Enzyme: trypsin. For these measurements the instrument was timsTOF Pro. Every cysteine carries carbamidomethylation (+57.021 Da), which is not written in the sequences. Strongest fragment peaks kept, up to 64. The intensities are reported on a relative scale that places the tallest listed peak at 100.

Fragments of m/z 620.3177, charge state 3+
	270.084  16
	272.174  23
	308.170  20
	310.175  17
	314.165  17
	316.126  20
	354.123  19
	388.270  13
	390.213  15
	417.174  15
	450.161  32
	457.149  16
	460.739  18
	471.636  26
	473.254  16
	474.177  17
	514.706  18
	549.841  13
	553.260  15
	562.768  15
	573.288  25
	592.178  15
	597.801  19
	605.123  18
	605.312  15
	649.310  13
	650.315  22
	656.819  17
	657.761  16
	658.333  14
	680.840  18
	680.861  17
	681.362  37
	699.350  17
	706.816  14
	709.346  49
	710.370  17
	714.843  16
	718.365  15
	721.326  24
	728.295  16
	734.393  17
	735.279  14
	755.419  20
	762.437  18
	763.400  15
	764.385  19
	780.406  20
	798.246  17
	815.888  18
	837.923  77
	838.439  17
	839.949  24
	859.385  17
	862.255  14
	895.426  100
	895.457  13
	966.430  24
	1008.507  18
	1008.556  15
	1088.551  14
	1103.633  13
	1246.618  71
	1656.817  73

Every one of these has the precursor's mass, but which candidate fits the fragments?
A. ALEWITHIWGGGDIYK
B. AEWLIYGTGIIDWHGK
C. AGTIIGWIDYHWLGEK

The answer is ALEWITHIWGGGDIYK, option A. In terms of matched b and y ions, the counts are 8 for A, 1 for B and 0 for C.

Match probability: 0.99
Ion assignments: y8 at 895.426, y14 2+ at 837.923, y14-H2O at 1656.817, y11 at 1246.618, y7 at 709.346, y10 2+ at 573.288, y13-H2O 2+ at 764.385, y9 at 1008.507, b3 at 314.165, y2 at 310.175